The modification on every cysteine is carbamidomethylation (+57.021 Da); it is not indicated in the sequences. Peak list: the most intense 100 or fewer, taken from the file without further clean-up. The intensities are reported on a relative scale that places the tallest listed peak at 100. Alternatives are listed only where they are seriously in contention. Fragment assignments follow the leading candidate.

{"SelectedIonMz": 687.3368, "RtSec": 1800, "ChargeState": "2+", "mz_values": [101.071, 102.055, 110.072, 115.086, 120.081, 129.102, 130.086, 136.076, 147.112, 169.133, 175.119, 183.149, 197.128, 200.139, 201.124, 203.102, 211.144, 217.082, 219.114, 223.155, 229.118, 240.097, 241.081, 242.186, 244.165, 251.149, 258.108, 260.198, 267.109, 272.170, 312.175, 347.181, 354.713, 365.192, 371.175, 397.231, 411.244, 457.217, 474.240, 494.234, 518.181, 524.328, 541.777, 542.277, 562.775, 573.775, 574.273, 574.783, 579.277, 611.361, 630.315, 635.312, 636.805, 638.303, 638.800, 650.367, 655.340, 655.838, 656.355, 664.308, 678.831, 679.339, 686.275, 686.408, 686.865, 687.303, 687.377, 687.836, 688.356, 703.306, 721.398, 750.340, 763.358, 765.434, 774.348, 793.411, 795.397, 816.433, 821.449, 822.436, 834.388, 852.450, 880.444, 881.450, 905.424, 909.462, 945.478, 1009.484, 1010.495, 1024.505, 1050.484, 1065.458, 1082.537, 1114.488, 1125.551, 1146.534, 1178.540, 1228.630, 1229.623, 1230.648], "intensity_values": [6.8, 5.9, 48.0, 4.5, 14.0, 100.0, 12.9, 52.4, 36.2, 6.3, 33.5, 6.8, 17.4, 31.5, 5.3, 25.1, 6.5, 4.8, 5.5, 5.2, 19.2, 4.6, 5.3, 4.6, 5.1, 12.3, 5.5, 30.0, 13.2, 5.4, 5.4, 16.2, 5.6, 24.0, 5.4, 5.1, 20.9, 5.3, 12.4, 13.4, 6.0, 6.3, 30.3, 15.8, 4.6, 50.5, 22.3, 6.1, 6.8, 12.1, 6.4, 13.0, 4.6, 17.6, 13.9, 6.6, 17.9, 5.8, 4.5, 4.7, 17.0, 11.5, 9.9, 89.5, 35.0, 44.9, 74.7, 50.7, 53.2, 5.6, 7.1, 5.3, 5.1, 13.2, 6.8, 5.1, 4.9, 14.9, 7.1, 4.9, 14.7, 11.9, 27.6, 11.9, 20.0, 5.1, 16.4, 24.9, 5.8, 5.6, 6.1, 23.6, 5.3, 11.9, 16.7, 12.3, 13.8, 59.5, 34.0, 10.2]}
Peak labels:
147.112	y1
260.198	y2
579.277	y5
793.411	y7
880.444	y8
1009.484	y9
1146.534	y10
573.775	y10^2
630.315	y11^2
365.192	b3
494.234	b4
795.397	b7
1114.488	b10
129.102	y1-18
130.086	y1-17
242.186	y2-18
541.777	y10-64^2
347.181	b3-18
664.308	b6-18
1050.484	b10-64
200.139	a2
655.340	precursor-64^2
678.831	precursor-17^2
102.055	imm(E)
110.072	imm(H)
542.277	y10-64^2+i
574.273	y10^2+i
655.838	precursor-64^2+i
881.450	y8+i
1010.495	y9+i
Call: NLHESTLGM(ox)DLK (confidence 0.90)
Mods: oxidation on M9
Molecular formula: C57H96N16O21S
Calculated monoisotopic mass: 1372.6657 Da
Mass error: -4.8 ppm
Share of listed intensity explained: 36%
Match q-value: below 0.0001
Order not shown by the fragments: T6-L7, G8-D10
Likely co-fragmented peptide: LPAKENPAITDSTASYKPR/3 at m/z 687.03, with y1 175.119, b2 211.144, y2 272.170, y6 721.398, b8 821.449, y9 1024.505, y10 1125.551

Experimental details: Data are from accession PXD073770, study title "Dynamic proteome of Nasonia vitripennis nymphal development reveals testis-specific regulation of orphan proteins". The sample comes from Nasonia vitripennis. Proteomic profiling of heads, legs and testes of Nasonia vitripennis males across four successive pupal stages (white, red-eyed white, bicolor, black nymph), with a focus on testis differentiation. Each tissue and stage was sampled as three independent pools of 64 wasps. The peptides come from proteins digested with trypsin. Instrument for these spectra: Q Exactive HF.